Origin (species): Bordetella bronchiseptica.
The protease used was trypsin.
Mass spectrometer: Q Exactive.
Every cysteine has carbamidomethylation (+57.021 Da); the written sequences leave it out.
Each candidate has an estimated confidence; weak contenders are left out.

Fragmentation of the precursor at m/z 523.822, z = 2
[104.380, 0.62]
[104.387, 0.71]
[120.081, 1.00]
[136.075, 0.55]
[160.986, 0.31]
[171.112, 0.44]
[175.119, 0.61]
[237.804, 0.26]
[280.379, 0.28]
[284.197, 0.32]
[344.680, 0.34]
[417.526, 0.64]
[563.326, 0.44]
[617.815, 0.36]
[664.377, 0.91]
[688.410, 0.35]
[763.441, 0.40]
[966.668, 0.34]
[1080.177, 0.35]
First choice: LGLVTFAVAR, 0.99
Modified residues: none
Calculated mass: 1045.6284 Da
Explained intensity: 45%
Cleavages seen: 5 of 9
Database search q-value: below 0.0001
Protein match: Enoyl-CoA hydratase/isomerase family protein (L490_0326, A0ABR4R834)
Position in protein: 208-217
Organism: Bordetella bronchiseptica
Order not fixed by the main ion series: L1-G2, F6-A9
Assignments:
  120.081 F immonium
  664.377 y6+
  175.119 y1+
  563.326 y5+
  171.112 b2+
  763.441 y7+
  284.197 b3+